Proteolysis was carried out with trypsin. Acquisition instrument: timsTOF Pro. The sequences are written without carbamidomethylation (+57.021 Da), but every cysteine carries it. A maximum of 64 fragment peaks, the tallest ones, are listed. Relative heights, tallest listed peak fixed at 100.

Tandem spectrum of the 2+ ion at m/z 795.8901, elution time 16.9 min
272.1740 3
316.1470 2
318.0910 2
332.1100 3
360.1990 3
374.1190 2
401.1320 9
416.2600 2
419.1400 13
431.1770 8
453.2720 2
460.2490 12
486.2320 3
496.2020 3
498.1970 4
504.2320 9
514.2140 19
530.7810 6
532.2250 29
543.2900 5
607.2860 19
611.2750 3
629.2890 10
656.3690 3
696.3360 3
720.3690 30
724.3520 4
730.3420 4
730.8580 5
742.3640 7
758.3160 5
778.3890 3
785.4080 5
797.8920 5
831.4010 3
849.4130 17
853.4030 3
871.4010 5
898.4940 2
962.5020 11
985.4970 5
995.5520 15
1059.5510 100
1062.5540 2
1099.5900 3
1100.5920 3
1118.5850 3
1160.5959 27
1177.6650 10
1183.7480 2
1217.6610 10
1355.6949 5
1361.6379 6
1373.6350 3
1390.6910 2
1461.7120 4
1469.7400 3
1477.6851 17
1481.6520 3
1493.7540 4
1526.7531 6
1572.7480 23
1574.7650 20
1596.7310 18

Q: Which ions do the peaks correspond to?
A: y2 +PR at 272.1740, y4 +TS at 460.2490, y5 +M[Oxidation] at 607.2860, y6 +I at 720.3690, y7 +E at 849.4130, y8 +L at 962.5020, y9 +P at 1059.5510, y10 +T at 1160.5959, y13 +SDD at 1477.6851, b3 +ISD at 316.1470, b4 +D at 431.1770, b5 +T at 532.2250, b7 +PL at 742.3640, b8 +E at 871.4010, y5-CH4SO at 543.2900, y6-CH4SO at 656.3690, y7-H2O at 831.4010, y8-CH4SO at 898.4940, y9-CH4SO at 995.5520, y12-NH3 at 1373.6350, y13-H2O 2+ at 730.3420, b5-H2O at 514.2140, b6-H2O at 611.2750, b7-H2O at 724.3520, b8-H2O at 853.4030, a5 at 504.2320, SDD internal at 318.0910, DDT internal at 332.1100, SDDT internal at 419.1400, PLEI internal at 453.2720

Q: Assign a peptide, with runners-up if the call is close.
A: ISDDTPLEIM[Oxidation]TSPR (confidence 0.99)